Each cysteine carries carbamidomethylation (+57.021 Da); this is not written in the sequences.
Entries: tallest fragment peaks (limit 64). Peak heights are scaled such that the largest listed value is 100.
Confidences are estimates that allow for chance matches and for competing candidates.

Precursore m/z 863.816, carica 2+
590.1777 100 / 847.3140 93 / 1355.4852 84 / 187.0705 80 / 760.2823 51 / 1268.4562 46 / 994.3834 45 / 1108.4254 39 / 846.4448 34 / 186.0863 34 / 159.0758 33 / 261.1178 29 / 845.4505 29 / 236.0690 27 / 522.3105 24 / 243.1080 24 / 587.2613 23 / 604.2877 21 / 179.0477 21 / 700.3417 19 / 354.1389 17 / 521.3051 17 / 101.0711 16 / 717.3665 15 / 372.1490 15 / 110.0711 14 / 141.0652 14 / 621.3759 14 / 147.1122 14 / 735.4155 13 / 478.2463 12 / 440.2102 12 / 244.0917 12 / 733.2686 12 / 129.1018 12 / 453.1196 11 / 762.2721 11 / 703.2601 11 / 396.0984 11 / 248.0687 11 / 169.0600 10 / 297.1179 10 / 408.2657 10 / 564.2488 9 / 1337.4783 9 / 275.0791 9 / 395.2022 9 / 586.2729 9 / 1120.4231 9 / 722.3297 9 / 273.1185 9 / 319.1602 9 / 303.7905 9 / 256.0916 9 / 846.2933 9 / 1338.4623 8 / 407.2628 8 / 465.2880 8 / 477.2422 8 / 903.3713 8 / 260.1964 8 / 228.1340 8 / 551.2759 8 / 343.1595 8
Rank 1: GEGQSCNFSGLHGCGC
Confidence: high
Other possibilities: none close
Modified residues: only the fixed ones; Chemical formula: C66H99N23O26S3; Monoisotopic mass: 1725.6294 Da; Bond coverage: 14 of 15; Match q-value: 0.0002; Protein: Uncharacterized protein LOC116296194 (LOC116296194, A0A6P8HUF2); Neutral mass: 1725.617 Da; Termini: one end was not made by the enzyme; Order taken from the database: G1-E2
Fragment ions: 179.0477 is y1, 236.0690 is y2, 396.0984 is y3, 453.1196 is y4, 590.1777 is y5, 703.2601 is y6, 760.2823 is y7, 847.3140 is y8, 994.3834 is y9, 1108.4254 is y10, 1268.4562 is y11, 1355.4852 is y12, 187.0705 is b2, 244.0917 is b3, 372.1490 is b4, 1337.4783 is y12-H2O, 1338.4623 is y12-NH3, 762.2721 is y14-NH3++, 169.0600 is b2-H2O, 354.1389 is b4-H2O, 1120.4231 is b11-NH3, 159.0758 is a2, 186.0863 is internal GQ, 248.0687 is internal SC, 273.1185 is internal GQS, 275.0791 is internal CN, 395.2022 is internal SGLH, 101.0711 is immonium Q, 110.0711 is immonium H

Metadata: Sample source (organism): Actinia fragacea. The sample: extract: SDT buffer protein extract, trypsin digest. The peptides result from digestion with trypsin. Spectra from Q Exactive HF, fragmentation method HCD.